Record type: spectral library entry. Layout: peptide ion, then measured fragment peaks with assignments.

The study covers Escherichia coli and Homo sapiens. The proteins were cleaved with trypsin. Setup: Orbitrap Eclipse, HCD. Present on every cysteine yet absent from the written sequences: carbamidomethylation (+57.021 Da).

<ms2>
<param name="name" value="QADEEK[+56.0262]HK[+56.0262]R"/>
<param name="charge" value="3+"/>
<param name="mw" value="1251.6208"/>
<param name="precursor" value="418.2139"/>
<x>101.0707 102.0548 110.0711 112.0867 120.0805 127.0864 129.0657 129.1020 130.0860 136.0754 140.1068 141.0657 147.1125 154.0972 155.0813 158.0923 159.0763 175.1187 181.5493 182.0922 183.0762 185.1646 187.1438 200.1389 215.1388 217.0816 223.6272 226.1182 245.0767 248.6531 297.1194 314.1457 322.1873 340.7140 359.2401 368.1887 390.1993 396.2299 412.2112 424.2229 426.1617 460.7516 469.7563 474.2660 474.7477 475.2517 494.2522 494.7534 496.2991 501.2569 503.2577 503.7592 527.2708 533.2697 552.2820 559.3100 561.2997 565.2550 572.2300 608.3525 623.3152 660.3672 680.4196 736.3973</x>
<y>15.8 14.6 50.1 9.9 34.1 16.8 10.5 100.0 18.9 18.7 53.7 8.7 26.1 9.3 45.0 11.4 8.5 74.5 21.1 9.6 8.7 19.3 32.3 13.6 8.9 10.1 8.0 7.7 9.6 14.2 13.6 8.3 14.1 18.2 38.6 15.5 9.5 21.5 35.4 9.0 9.5 26.7 7.8 10.8 8.1 10.0 8.8 16.1 49.2 15.9 20.0 26.4 27.3 13.8 9.2 8.3 16.5 14.9 11.8 14.6 29.8 8.9 9.9 15.9</y>
<ion>"a1" "immonium E" "immonium H" "immonium R-NH3" "" "" "" "" "" "" "" "" "" "" "" "y1-NH3" "" "y1" "" "b2-H2O" "b2-NH3" "" "" "" "" "" "" "" "" "y3^2" "b3-H2O" "" "" "y4^2" "y2" "" "" "y5-H2O^2" "precursor-H2O^3" "" "b4-H2O" "y6-H2O^2" "y6^2" "" "" "" "" "" "y3" "" "" "" "y7^2" "" "" "" "" "" "" "" "" "" "y4" ""</ion>
</ms2>
Conf.: highly likely

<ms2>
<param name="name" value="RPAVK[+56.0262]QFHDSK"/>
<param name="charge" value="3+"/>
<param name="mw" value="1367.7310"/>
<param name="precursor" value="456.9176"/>
<x>102.0550 110.0713 114.0914 120.0808 129.1023 130.0864 140.1070 141.1023 142.0863 147.1129 157.1336 169.0972 175.1191 185.1285 186.1238 187.1441 197.0921 214.1188 223.1554 234.1450 244.1658 253.0934 275.2080 301.1872 304.6979 325.1986 349.1721 356.1886 364.7064 365.1927 377.6960 396.2720 400.1619 424.2668 429.2566 441.2936 461.2720 468.2115 471.7724 486.2259 497.2954 503.2926 507.2245 528.3146 561.2883 568.8055 572.3148 578.8380 608.3883 626.8542 627.3500 632.3251 634.3019 635.8593 643.3518 673.3517 696.4034 728.4051 729.3783 736.4465 772.3938 856.5209 882.4656 884.5150</x>
<y>8.4 33.7 18.7 13.2 63.0 20.5 37.4 13.5 9.3 29.5 41.6 22.1 8.7 10.9 6.8 6.9 6.8 12.9 7.9 30.7 18.9 18.1 11.6 6.4 7.2 13.6 8.9 12.2 15.9 100.0 17.4 12.6 7.3 17.8 6.7 45.1 8.4 9.0 13.1 15.7 8.4 7.2 7.2 10.1 25.9 23.3 9.8 20.5 8.9 8.6 13.8 34.6 6.9 14.6 21.9 6.3 6.2 15.1 43.7 9.5 32.3 8.4 6.4 10.3</y>
<ion>"" "immonium H" "" "immonium F" "y1-H2O" "y1-NH3" "" "" "" "y1" "" "" "" "" "" "" "" "" "" "y2" "" "" "" "" "b5^2" "b3" "y3" "" "" "" "" "a4" "" "b4" "" "" "" "" "" "y4" "" "" "" "" "" "" "" "" "b5" "" "" "" "" "" "" "" "" "" "" "b6" "" "" "" ""</ion>
</ms2>
Conf.: highly likely

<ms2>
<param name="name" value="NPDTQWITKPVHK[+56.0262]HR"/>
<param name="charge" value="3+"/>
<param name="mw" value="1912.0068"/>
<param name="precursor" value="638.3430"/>
<x>119.0814 129.1021 140.1068 147.1126 157.1334 159.0915 173.1283 175.1187 181.5512 185.0920 185.1645 186.0871 195.0762 201.1232 212.1028 213.0869 230.1134 230.1498 274.1875 312.1778 319.1723 320.1971 343.1979 415.2434 430.2295 434.1998 479.2916 496.3000 525.3032 529.8149 543.3141 563.2426 586.3573 594.3253 594.6598 600.3293 612.9896 626.9958 632.6687 633.3517 634.2792 635.3212 679.3968 705.3430 733.3479 735.4116 743.4238 793.9500 794.4512 805.4241 829.4794 846.4318 851.4627 851.9644 928.4017 974.4876 976.4700 977.4736 990.5231 1046.5920 1058.6204 1075.5375 1090.5546 1176.6129</x>
<y>15.5 52.1 30.8 12.0 18.0 12.0 69.4 36.1 21.2 11.6 14.3 33.3 20.5 42.9 21.9 13.0 67.8 18.5 18.0 13.2 30.3 16.8 18.6 39.5 14.1 15.5 13.9 11.2 12.1 19.5 11.2 19.6 39.8 14.5 17.7 45.8 17.1 20.9 21.5 24.7 73.0 15.4 44.9 13.9 100.0 12.2 12.0 31.8 39.4 11.5 99.1 82.8 18.8 29.6 16.0 23.2 15.2 39.5 11.9 33.3 24.5 60.5 25.6 13.7</y>
<ion>"" "" "" "" "" "immonium W" "" "y1" "" "" "" "" "b2-NH3" "" "b2" "" "" "" "" "y2" "" "" "" "y6^2" "" "" "y7^2" "y3" "" "y8^2" "" "" "y9^2" "" "" "y14^3" "" "" "precursor-NH3^3" "y4" "" "" "y10^2" "" "" "" "y11^2" "y12^2" "y12^2 iso1" "" "y6" "" "y13^2" "y13^2 iso1" "" "" "" "" "" "" "y8" "" "" ""</ion>
</ms2>
Conf.: highly likely